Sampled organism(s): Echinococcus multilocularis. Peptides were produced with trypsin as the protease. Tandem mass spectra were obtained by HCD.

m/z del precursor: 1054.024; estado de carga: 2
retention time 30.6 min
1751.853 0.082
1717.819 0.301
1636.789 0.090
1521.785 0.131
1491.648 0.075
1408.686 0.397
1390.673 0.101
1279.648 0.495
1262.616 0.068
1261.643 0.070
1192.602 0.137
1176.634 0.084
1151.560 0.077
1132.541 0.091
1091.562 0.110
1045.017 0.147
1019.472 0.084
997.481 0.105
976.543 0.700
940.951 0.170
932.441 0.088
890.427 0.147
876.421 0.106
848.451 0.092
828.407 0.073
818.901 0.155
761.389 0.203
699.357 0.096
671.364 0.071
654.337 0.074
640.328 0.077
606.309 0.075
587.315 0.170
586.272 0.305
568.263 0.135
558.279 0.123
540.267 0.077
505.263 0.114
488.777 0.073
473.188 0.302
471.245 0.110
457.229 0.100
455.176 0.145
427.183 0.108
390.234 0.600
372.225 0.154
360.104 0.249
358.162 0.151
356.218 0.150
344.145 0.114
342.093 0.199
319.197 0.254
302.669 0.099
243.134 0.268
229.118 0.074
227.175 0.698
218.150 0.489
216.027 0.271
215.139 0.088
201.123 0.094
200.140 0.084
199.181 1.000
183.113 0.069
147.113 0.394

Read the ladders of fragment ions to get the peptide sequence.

Given a precursor m/z of 1054.024 and a charge of 2+, the neutral mass equals 2106.033 Da.

y series, C-terminal residue first, counted from water plus a proton (19.018):
y1 147.113: +128.095 = K
y2 218.150: +71.037 = A
y3 319.197: +101.047 = T
y4 390.234: +71.037 = A
y5 505.263: +115.029 = D
y6 606.309: +101.046 = T
y? 976.543: +370.234 = an unassigned stretch
y? 1091.562: +115.019 = D
y? 1192.602: +101.040 = T
y? 1279.648: +87.046 = S
y? 1408.686: +129.038 = E
y? 1521.785: +113.099 = L/I
y? 1751.853: +230.068 = maybe D + D
Gap from the last y ion to MH+: 355.19 = an unassigned stretch

b series (read from the N-terminus; start 1.007, a proton):
b2 227.175: +226.168 = maybe L/I + L/I
b3 356.218: +129.043 = E
b4 471.245: +115.027 = D
b5 586.272: +115.027 = D
b6 699.357: +113.085 = L/I
b7 828.407: +129.050 = E
b? 1717.819: +889.412 = an unassigned stretch

That gives {226.168}EDDLESTD{370.234}TDATAK; these steps do not settle the rest. Each L may be isoleucine.

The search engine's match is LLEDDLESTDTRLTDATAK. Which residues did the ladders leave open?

226.168 Da is LL, whose residues add up to 226.168.
370.234 Da is TRL, whose residues add up to 370.233.
Its calculated mass is 2106.033 Da, and the precursor gives 2106.033.

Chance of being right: 0.99
Matched peaks:
- y1, 147.113
- a2, 199.181
- y2-H2O, 200.140
- y2-NH3, 201.123
- internal LT, 215.139
- y2, 218.150
- b2, 227.175
- internal DL, 229.118
- internal LE, 243.134
- y3, 319.197
- internal EDD-H2O, 342.093
- internal DDL, 344.145
- b3, 356.218
- internal LED, 358.162
- internal EDD, 360.104
- y4-H2O, 372.225
- y4, 390.234
- b4, 471.245
- internal LEDD, 473.188
- y9 2+, 488.777
- y5, 505.263
- a5, 558.279
- b5-H2O, 568.263
- b5, 586.272
- y6, 606.309
- y12 2+, 640.328
- a6, 671.364
- b6, 699.357
- y14 2+, 761.389
- y15 2+, 818.901
- b7, 828.407
- y16 2+, 876.421
- y17-NH3 2+, 932.441
- y17 2+, 940.951
- y9, 976.543
- y18 2+, 997.481
- precursor-H2O 2+, 1045.017
- y10, 1091.562
- y11, 1192.602
- y12-H2O, 1261.643
- y12-NH3, 1262.616
- y12, 1279.648
- y13-H2O, 1390.673
- y13, 1408.686
- y14, 1521.785
- y15, 1636.789
- b15, 1717.819
- y16, 1751.853